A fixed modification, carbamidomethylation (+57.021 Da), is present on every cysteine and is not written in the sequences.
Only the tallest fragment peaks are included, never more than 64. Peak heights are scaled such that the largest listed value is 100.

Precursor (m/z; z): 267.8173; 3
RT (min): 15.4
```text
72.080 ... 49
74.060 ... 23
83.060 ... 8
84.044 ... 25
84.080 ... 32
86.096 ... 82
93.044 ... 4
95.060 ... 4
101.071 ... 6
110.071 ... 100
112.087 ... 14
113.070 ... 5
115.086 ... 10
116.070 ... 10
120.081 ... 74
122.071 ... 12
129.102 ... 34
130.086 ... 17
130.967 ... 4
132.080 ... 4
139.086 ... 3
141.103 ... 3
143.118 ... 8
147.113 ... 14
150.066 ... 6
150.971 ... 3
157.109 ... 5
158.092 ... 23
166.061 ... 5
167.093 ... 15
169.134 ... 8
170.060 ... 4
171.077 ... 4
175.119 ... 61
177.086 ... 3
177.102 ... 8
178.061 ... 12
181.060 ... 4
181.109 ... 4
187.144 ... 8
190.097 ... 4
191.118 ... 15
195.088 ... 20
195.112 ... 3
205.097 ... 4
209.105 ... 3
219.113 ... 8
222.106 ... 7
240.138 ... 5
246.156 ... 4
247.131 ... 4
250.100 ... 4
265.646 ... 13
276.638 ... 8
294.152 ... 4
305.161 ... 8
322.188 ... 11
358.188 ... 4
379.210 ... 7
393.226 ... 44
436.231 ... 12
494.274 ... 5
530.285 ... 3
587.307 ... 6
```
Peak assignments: 110.071 [immonium H] | 86.096 [immonium L/I] | 120.081 [immonium F] | 175.119 [y(1)] | 393.226 [y(3)] | 74.060 [a(1)] | 158.092 [y(1)-NH3] | 195.088 [int GH] | 191.118 [int AF-CO] | 167.093 [int GH-CO] | 112.087 [immonium R-NH3] | 265.646 [y(4)(2+)] | 322.188 [y(2)] | 219.113 [int AF] | 187.144 [a(2)] | 305.161 [y(2)-NH3] | 379.210 [int LGHA] | 587.307 [y(5)] | 157.109 [y(1)-H2O] | 181.109 [int HA-CO] | 209.105 [int HA] | 530.285 [y(4)]
Suggested sequence: TLGHAFR, probability 99%
Mods: none
Chemical formula: C36H56N12O9
Theoretical neutral mass: 800.4293 Da
Error: +0.9 ppm
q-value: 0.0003
Protein match: 60S ribosomal protein L7a, putative (TGME49_313560, A0A125YHF9)

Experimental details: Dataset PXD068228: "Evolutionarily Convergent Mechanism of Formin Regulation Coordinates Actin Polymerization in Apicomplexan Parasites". In terms of species, the sample is from Toxoplasma gondii ME49. Sample conditions: strain: ME49; extract: in-gel tryptic digest. Proteolysis: trypsin. Analysis was carried out on Orbitrap Eclipse.